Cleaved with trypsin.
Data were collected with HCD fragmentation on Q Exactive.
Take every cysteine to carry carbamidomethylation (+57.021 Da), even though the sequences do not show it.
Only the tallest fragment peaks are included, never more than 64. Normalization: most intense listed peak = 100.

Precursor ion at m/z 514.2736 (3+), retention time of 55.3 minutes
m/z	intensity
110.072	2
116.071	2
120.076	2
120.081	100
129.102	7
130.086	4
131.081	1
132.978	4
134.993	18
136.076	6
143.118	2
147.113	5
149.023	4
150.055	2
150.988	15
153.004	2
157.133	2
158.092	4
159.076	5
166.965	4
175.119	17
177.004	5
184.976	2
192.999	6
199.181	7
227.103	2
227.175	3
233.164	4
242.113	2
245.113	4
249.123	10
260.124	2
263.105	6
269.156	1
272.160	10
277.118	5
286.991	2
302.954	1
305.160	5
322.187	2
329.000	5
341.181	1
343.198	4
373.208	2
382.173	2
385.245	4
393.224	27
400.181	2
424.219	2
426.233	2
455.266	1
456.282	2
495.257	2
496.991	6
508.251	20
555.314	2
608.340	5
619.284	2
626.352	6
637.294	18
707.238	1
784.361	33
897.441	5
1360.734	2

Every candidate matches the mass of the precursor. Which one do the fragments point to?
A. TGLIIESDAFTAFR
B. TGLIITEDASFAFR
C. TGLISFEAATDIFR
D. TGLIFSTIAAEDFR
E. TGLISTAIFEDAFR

Answer: E

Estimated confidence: 0.99
Peak identities:
| m/z | ion |
|---|---|
| 120.08 | imm F |
| 131.08 | a(2) |
| 158.09 | y(1)-17 |
| 159.08 | b(2) |
| 175.12 | y(1) |
| 199.18 | internal-LI-28 |
| 227.18 | internal-LI |
| 242.11 | internal-STA-18 |
| 249.12 | internal-FE-28 |
| 260.12 | internal-STA |
| 272.16 | b(3) |
| 277.12 | internal-FE |
| 305.16 | y(2)-17 |
| 322.19 | y(2) |
| 373.21 | internal-ISTA |
| 385.25 | b(4) |
| 393.22 | y(3) |
| 508.25 | y(4) |
| 555.31 | b(6)-18 |
| 619.28 | y(5)-18 |
| 626.35 | b(7)-18 |
| 637.29 | y(5) |
| 784.36 | y(6) |
| 897.44 | y(7) |